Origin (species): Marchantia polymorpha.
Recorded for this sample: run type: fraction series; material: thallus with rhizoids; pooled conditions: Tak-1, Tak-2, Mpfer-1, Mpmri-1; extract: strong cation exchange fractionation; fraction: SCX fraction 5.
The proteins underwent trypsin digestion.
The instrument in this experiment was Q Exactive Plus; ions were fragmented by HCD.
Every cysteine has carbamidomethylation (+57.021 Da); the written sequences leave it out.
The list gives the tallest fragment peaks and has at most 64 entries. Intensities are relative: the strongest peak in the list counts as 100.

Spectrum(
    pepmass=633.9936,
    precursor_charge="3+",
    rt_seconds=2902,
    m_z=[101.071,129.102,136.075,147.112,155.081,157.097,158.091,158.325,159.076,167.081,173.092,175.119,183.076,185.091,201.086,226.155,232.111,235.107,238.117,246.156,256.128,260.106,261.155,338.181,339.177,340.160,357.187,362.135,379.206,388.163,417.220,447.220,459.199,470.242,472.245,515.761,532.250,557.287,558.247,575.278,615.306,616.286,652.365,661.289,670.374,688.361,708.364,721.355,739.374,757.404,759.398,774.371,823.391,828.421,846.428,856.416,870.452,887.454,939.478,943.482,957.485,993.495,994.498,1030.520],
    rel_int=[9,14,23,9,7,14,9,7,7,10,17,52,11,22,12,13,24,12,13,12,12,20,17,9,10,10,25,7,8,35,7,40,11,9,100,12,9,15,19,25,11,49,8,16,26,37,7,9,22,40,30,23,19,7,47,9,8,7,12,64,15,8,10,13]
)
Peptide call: EAPKTETLSPSALQGEGGK
Estimated confidence: very strong, 99%
Next best: n/a
Chemical formula: C80H134N22O31 | Error: +0.2 ppm | Explained intensity: 54% | Cleavages seen: 10 of 18 | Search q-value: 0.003 | Source protein: Phosphoglycerate kinase (AXG93_1543s1030, A0A176VXE6) | Protein positions: 68-86 | Taxon: Marchantia polymorpha | Precursor neutral mass: 1898.959 Da | Peptide ends: one end was not made by the enzyme
Annotated peaks: [(147.11, "y1"), (261.16, "y3"), (447.22, "y5"), (575.28, "y6"), (688.36, "y7"), (759.40, "y8"), (846.43, "y9"), (943.48, "y10"), (472.25, "y10^2"), (1030.52, "y11"), (515.76, "y11^2"), (201.09, "b2"), (870.45, "b8"), (957.49, "b9"), (129.10, "y1-H2O"), (558.25, "y6-NH3"), (828.42, "y9-H2O"), (183.08, "b2-H2O"), (939.48, "b9-H2O"), (470.24, "b9-H2O^2"), (173.09, "a2"), (157.10, "int. SP-CO"), (159.08, "int. SA"), (167.08, "int. SP-H2O"), (185.09, "int. SP"), (226.16, "int. PK"), (238.12, "int. PSA-H2O"), (256.13, "int. PSA"), (670.37, "int. PKTETL"), (101.07, "Imm-Q")]